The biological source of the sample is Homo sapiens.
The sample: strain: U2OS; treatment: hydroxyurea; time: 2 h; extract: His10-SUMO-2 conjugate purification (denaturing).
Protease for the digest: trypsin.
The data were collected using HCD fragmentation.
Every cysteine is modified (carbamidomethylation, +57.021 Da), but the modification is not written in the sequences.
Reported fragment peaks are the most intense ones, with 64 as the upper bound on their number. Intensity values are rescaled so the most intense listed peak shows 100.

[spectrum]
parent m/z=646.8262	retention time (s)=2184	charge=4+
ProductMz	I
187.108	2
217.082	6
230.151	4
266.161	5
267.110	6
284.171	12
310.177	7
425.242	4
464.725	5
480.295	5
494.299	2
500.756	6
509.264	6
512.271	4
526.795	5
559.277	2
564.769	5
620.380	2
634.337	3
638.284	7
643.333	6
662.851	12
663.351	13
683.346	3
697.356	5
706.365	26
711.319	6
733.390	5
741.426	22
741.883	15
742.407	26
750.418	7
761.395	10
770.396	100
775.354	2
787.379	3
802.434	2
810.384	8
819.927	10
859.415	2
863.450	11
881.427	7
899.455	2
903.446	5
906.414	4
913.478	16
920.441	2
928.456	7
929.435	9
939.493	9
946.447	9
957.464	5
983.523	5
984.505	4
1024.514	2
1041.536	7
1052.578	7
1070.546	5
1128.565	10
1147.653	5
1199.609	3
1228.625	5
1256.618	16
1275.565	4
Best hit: [Carbamyl]-KKEDVSESVGASGQRPVFCPVHK
Confidence: 0.90
Mods: carbamylation on the N-terminus
Molecular formula: C110H178N34O36S
Monoisotopic mass: 2583.2864 Da
Mass error: -4.1 ppm
Bond coverage: 12 of 22
Precursor neutral mass: 2583.276 Da
Fragment matches:
mz,ion
187.108,int. VS
217.082,int. SE
266.161,y2-H2O
284.171,y2
464.725,b8-H2O^2
480.295,y4
634.337,y10^2
643.333,b5
662.851,y11^2
663.351,y11^2 isotope
697.356,y12-H2O^2
706.365,y12^2
741.883,y13^2
761.395,y14-H2O^2
770.396,y14^2
787.379,y6
819.927,y15^2
859.415,b7
863.450,y16^2
899.455,b17^2
946.447,b8
983.523,y8